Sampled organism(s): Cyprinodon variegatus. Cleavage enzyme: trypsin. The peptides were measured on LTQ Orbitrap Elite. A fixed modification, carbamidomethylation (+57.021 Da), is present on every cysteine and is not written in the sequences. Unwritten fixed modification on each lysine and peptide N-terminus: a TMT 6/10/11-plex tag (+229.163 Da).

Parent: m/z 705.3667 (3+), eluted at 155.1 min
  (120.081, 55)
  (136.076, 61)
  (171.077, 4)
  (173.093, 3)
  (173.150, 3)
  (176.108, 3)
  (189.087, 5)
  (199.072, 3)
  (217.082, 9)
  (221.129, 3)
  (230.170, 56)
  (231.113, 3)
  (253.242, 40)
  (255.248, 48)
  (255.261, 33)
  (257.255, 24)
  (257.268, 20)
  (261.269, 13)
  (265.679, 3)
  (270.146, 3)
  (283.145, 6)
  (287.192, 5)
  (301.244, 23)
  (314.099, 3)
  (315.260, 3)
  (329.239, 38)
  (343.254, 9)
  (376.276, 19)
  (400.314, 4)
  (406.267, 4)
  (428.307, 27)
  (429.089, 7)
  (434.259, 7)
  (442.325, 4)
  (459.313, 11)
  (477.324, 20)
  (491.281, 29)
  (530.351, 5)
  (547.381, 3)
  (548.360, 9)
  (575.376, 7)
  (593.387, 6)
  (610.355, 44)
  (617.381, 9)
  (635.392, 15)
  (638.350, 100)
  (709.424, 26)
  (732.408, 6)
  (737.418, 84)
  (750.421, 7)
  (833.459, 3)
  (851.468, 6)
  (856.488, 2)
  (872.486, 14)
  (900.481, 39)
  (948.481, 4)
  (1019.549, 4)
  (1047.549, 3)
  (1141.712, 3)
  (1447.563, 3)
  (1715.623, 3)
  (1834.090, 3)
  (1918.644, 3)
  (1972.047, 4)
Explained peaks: {"638.350": "b4", "737.418": "b5", "136.076": "immonium Y", "230.170": "whole tag", "120.081": "immonium F", "610.355": "a4", "900.481": "b6", "491.281": "b3", "709.424": "a5", "477.324": "y2", "376.276": "y1", "635.392": "y4", "872.486": "a6", "459.313": "y2-H2O", "217.082": "int. TD", "548.360": "y3", "617.381": "y4-H2O", "750.421": "y5", "434.259": "b2", "851.468": "y6", "732.408": "y5-H2O", "530.351": "y3-H2O", "189.087": "int. TD-CO", "287.192": "b1", "406.267": "a2", "948.481": "y7-H2O", "1019.549": "a7", "833.459": "y6-H2O", "1047.549": "b7", "173.093": "int. AT", "199.072": "int. TD-H2O", "265.679": "y3-H2O^2+"}
Peptide: GFGFVYFTDTDSATK, probability 99%
Modified residues: only the fixed ones | Formula: C93[13C]8H146N18[15N]2O29 | Calculated mass: 2113.0774 Da | Error: +0.4 ppm | Backbone bonds with an ion: 13 of 14 | Protein match: RRM domain-containing protein (A0A3Q2DX40) | Order not shown by the fragments: T8-D9